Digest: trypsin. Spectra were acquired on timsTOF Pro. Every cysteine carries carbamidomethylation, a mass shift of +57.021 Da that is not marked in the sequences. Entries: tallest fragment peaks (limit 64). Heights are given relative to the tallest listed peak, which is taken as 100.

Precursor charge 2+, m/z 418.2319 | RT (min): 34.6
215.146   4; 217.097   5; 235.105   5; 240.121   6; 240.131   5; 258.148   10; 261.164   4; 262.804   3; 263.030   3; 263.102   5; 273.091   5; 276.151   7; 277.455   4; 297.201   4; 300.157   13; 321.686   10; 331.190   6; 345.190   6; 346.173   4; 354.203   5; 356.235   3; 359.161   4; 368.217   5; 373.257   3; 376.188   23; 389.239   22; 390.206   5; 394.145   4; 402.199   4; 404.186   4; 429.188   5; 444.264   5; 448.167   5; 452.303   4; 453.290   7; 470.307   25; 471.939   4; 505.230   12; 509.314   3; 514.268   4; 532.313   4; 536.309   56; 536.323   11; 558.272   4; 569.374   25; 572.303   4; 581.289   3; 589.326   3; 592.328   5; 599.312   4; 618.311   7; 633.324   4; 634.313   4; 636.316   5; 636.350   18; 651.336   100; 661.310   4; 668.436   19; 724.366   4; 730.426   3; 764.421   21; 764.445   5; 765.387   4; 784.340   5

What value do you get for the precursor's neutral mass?
834.449 Da [(m/z − 1.00728) × 2].

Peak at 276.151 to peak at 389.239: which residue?
Peak-to-peak difference 113.088; matches leucine or isoleucine (L/I), residue mass 113.084.

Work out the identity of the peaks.
276.151 (y2 +EK), 389.239 (y3 +L), 536.309 (y4 +F), 651.336 (y5 +D), 764.421 (y6 +L), 300.157 (b3 +ALD), 258.148 (y2-H2O), 633.324 (y5-H2O), 634.313 (y5-NH3), 263.102 (int. DF), 376.188 (int. LDF), 505.230 (int. DFLE)

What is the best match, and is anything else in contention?
ALDFLEK
Match probability: 0.99

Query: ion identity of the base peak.
Assignment for m/z 651.336: y5, i.e. the last 5 residues (DFLEK), charge 1+.